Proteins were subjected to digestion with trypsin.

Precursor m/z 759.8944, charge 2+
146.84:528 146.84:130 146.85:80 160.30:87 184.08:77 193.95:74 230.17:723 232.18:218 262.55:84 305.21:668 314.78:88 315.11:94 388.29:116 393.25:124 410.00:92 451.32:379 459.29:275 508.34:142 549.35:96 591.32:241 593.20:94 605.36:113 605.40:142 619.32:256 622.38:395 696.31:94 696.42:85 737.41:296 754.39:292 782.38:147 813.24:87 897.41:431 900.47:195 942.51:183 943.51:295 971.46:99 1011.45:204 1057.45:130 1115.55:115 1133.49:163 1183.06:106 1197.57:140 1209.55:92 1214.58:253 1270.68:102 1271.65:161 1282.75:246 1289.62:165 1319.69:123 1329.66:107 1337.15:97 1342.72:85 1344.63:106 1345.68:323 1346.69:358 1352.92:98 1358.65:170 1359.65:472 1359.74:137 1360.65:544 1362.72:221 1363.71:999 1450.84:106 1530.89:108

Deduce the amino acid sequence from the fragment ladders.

With m/z 759.8944 and charge 2+, the precursor has a neutral mass of 1517.774 Da.

y series | from C-terminus | start H2O + H+ (19.018):
y1 451.32: +432.30 = K(+304.21)
y2 508.34: +57.02 = G
y3 622.38: +114.04 = N
y4 737.41: +115.03 = D
y5 900.47: +163.06 = Y
Final y -> MH+: 618.31 = an unassigned stretch

b ions, from the N-terminus, starting at a proton (1.007):
b2 459.29: +458.28 = a gap that could be G + P, after taking off the terminal +304.21
b3 619.32: +160.03 = C(+57.02)
b4 782.38: +163.06 = Y
b5 897.41: +115.03 = D
b6 1011.45: +114.04 = N
Subtracting water and the last b ion from MH+: 489.32 = a gap that could be G + K(+304.21)

Reading, N- to C-terminus: <gap 458.28>C[+57.0215]YDNGK[+304.2071] (unresolved stretches are given as masses).

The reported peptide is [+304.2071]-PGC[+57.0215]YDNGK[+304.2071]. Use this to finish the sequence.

The gap of 458.28 is [+304.2071]-PG, calculated 458.281.
Its calculated mass is 1517.779 Da, and the precursor gives 1517.774.

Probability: 0.99
Peak annotations:
intact tag 305.21
y(1) 451.32
b(2) 459.29
y(2) 508.34
a(3) 591.32
y(3)-17 605.36
b(3) 619.32
y(3) 622.38
y(4) 737.41
a(4) 754.39
b(4) 782.38
b(5) 897.41
y(5) 900.47
b(6) 1011.45